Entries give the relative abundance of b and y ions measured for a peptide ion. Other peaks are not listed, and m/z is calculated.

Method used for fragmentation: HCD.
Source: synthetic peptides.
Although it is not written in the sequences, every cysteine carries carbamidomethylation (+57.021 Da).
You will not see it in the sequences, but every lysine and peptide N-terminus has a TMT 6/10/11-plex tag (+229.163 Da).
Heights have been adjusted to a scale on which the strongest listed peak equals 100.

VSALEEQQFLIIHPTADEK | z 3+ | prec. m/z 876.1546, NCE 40
329.239 20 b1
376.276 41 y1
416.271 14 b2
445.245 4 y6^2
487.308 45 b3
505.318 46 y2
513.775 2 y7^2
600.392 74 b4
620.345 19 y3
691.382 20 y4
729.434 100 b5
792.430 25 y5
858.477 69 b6
889.483 98 y6
986.536 41 b7
1026.542 12 y7
1114.594 43 b8
1139.626 6 y8
1261.663 27 b9
1374.747 13 b10
1487.831 6 b11

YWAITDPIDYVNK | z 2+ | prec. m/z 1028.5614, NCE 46
376.276 20 y1
393.234 100 b1
490.319 19 y2
579.313 48 b2
589.387 6 y3
650.350 38 b3
752.450 5 y4
763.434 6 b4
864.482 1 b5
867.477 1 y5
979.509 5 b6
1077.614 1 y7

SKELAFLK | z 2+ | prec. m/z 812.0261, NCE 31
376.276 100 y1
489.360 36 y2
567.850 12 b6^2
624.392 17 b7^2
636.428 30 y3
653.929 13 y7^2
707.465 27 y4
803.503 59 b3
820.549 30 y5
916.587 25 b4
987.624 29 b5
1134.692 39 b6
1247.776 45 b7
1306.850 9 y7

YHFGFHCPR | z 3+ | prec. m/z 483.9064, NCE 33
175.119 20 y1
265.650 34 b2^2
272.172 29 y2
285.134 65 y4^2
339.184 15 b3^2
358.668 13 y5^2
367.695 49 b4^2
387.179 19 y6^2
393.234 41 b1
432.202 55 y3
441.229 5 b5^2
460.713 31 y7^2
509.758 9 b6^2
529.243 7 y8^2
530.292 100 b2
569.261 56 y4
589.774 3 b7^2
677.361 7 b3
716.330 21 y5
734.382 18 b4
773.351 49 y6
881.451 13 b5
920.420 10 y7

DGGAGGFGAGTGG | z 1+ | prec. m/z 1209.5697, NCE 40
133.061 4 y2
234.108 3 y3
345.197 100 b1
402.219 41 b2
459.240 94 b3
530.277 50 b4
587.299 61 b5
644.320 68 b6
791.389 25 b7
848.410 30 b8
919.447 6 b9
976.469 4 b10

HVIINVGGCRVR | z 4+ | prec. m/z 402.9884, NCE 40
175.119 22 y1
184.118 7 b1^2
233.652 3 b2^2
274.187 6 y2
324.174 2 y5^2
352.685 8 y6^2
367.229 100 b1
402.219 8 y7^2
459.240 14 y8^2
466.298 49 b2
515.782 10 y9^2
572.324 2 y10^2
579.382 10 b3
647.341 2 y5
704.362 4 y6
803.430 1 y7
917.473 1 y8